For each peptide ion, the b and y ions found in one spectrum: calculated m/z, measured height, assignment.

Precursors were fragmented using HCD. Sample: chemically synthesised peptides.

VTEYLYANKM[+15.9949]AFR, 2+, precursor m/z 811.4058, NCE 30
• 175.119 : 15 y1
• 201.123 : 27 b2
• 322.187 : 6 y2
• 330.166 : 46 b3
• 393.224 : 12 y3
• 493.229 : 38 b4
• 508.753 : 17 y8 2+
• 540.260 : 12 y4
• 565.295 : 19 y9 2+
• 606.313 : 17 b5
• 646.826 : 33 y10 2+
• 668.355 : 10 y5
• 711.348 : 29 y11 2+
• 724.350 : 4 b12 2+
• 761.872 : 31 y12 2+
• 769.377 : 4 b6
• 782.398 : 31 y6
• 840.414 : 2 b7
• 853.435 : 67 y7
• 1016.498 : 100 y8
• 1129.582 : 35 y9
• 1292.646 : 17 y10
• 1421.688 : 8 y11

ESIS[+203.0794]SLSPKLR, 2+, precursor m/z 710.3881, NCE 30
• 175.119 : 22 y1
• 217.082 : 30 b2
• 330.166 : 9 b3
• 400.753 : 11 y7 2+
• 513.351 : 65 y4
• 600.383 : 100 y5
• 713.467 : 50 y6
• 800.499 : 61 y7
• 1090.610 : 25 y8

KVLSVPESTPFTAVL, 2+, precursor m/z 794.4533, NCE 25
• 132.102 : 2 y1
• 228.171 : 2 b2
• 231.170 : 30 y2
• 302.207 : 4 y3
• 341.255 : 9 b3
• 403.255 : 4 y4
• 428.287 : 9 b4
• 519.795 : 1 b10 2+
• 527.355 : 100 b5
• 593.329 : 2 b11 2+
• 624.408 : 1 b6
• 643.853 : 15 b12 2+
• 647.376 : 21 y6
• 679.372 : 51 b13 2+
• 728.906 : 24 b14 2+
• 748.424 : 3 y7
• 753.451 : 4 b7
• 840.483 : 3 b8
• 941.530 : 22 b9
• 1061.551 : 30 y10
• 1160.620 : 1 y11
• 1185.651 : 6 b11
• 1286.699 : 4 b12
• 1357.736 : 14 b13

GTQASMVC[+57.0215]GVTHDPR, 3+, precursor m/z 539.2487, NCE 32
• 159.076 : 6 b2
• 175.119 : 4 y1
• 272.172 : 100 y2
• 287.135 : 4 b3
• 313.156 : 1 y5 2+
• 358.172 : 3 b4
• 387.199 : 1 y3
• 471.217 : 5 y8 2+
• 520.751 : 4 y9 2+
• 524.258 : 2 y4
• 586.271 : 3 y10 2+
• 625.305 : 6 y5
• 629.787 : 6 y11 2+
• 665.306 : 4 y12 2+
• 721.314 : 2 b14 2+
• 724.374 : 1 y6
• 729.335 : 1 y13 2+
• 781.395 : 7 y7
• 941.426 : 10 y8
• 1040.494 : 3 y9

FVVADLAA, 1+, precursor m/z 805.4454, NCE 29
• 161.092 : 6 y2
• 247.144 : 65 b2
• 274.176 : 4 y3
• 346.213 : 57 b3
• 417.250 : 32 b4
• 460.240 : 12 y5
• 532.277 : 79 b5
• 559.309 : 15 y6
• 645.361 : 100 b6
• 716.398 : 54 b7

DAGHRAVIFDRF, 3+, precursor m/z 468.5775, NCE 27
• 166.086 : 3 y1
• 187.071 : 13 b2
• 244.093 : 1 b3
• 269.130 : 5 b5 2+
• 292.645 : 3 y4 2+
• 304.649 : 16 b6 2+
• 322.187 : 7 y2
• 349.187 : 4 y5 2+
• 354.183 : 25 b7 2+
• 381.152 : 1 b4
• 410.725 : 9 b8 2+
• 437.214 : 10 y3
• 512.290 : 10 y8 2+
• 580.820 : 17 y9 2+
• 584.283 : 38 y4
• 608.290 : 5 b6
• 609.331 : 100 y10 2+
• 644.849 : 6 y11 2+
• 697.367 : 21 y5
• 707.358 : 11 b7
• 796.435 : 3 y6
• 820.442 : 2 b8
• 867.472 : 1 y7

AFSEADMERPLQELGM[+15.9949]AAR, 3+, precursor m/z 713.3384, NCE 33
• 175.119 : 15 y1
• 219.113 : 49 b2
• 246.156 : 1 y2
• 306.145 : 14 b3
• 317.193 : 6 y3
• 435.187 : 4 b4
• 521.250 : 15 y5
• 629.340 : 15 y11 2+
• 634.334 : 8 y6
• 693.862 : 18 y12 2+
• 759.382 : 38 y13 2+
• 763.377 : 11 y7
• 809.383 : 1 b14 2+
• 816.895 : 51 y14 2+
• 852.414 : 68 y15 2+
• 891.435 : 6 y8
• 916.935 : 25 y16 2+
• 960.451 : 100 y17 2+
• 1033.985 : 1 y18 2+
• 1101.572 : 8 y10